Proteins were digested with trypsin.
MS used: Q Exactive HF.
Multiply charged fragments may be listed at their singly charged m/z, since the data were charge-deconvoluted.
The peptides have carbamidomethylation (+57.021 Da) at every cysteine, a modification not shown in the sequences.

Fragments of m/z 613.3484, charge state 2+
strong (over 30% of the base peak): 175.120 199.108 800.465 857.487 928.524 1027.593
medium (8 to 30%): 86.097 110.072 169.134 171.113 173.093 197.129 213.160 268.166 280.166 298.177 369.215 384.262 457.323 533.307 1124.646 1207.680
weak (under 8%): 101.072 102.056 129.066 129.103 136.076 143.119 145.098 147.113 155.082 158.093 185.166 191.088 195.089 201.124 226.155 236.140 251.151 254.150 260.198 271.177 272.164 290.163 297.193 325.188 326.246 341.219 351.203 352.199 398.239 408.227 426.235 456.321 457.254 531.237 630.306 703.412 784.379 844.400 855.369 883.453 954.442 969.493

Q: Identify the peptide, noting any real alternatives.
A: TPVAGPVASAVTR (99%)

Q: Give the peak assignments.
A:
928.524 → y10
857.487 → y9
800.465 → y8
199.108 → b2
1027.593 → y11
175.120 → y1
298.177 → b3
171.113 → a2
169.134 → int PV-CO
197.129 → int PV
369.215 → b4
1124.646 → y12
268.166 → int PVA
280.166 → b3-H2O
533.307 → y5
254.150 → int GPV
325.188 → int PVAG
408.227 → b5-H2O
426.235 → b5
155.082 → int GP
703.412 → y7
101.072 → int AG-CO
272.164 → int AVT
201.124 → int VT
129.066 → int AG
351.203 → b4-H2O
158.093 → y1-NH3
341.219 → a4
398.239 → a5

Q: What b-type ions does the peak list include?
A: b2, b3, b4 and b5.

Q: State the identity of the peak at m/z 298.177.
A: At m/z 298.177: b3, corresponding to the first 3 residues (TPV), charge 1+.